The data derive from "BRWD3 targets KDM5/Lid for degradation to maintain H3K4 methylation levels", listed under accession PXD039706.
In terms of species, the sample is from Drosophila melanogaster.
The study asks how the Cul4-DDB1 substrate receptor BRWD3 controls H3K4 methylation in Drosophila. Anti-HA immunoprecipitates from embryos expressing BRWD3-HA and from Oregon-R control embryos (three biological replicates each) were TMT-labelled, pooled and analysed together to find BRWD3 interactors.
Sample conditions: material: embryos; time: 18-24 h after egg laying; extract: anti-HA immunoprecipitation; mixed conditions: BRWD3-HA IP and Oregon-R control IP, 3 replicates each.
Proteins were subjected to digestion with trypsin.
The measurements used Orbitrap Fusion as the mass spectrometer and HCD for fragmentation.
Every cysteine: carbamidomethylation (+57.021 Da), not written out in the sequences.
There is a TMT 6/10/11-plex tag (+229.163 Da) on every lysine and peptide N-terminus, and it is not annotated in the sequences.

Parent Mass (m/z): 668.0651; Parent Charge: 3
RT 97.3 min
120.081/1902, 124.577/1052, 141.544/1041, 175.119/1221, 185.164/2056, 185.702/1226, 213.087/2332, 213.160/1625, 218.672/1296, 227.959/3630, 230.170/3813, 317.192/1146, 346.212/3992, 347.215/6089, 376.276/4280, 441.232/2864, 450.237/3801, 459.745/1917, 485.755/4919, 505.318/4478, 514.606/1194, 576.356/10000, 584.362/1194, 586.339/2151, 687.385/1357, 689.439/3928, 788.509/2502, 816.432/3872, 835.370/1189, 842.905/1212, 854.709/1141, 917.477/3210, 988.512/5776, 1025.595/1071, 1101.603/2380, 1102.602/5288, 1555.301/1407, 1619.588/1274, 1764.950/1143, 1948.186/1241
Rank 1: VGEATETALIVLAEK, very high, 99%
Modifications: only the fixed ones
Error: -1.4 ppm
Intensity explained: 48%
Species: Drosophila melanogaster
What each peak is: 185.164 = internal IV-CO, 213.160 = internal IV, 230.170 = cleaved tag, 376.276 = y1, 505.318 = y2, 576.356 = y3, 586.339 = b4, 687.385 = b5, 689.439 = y4, 788.509 = y5, 816.432 = b6, 917.477 = b7, 988.512 = b8, 1101.603 = b9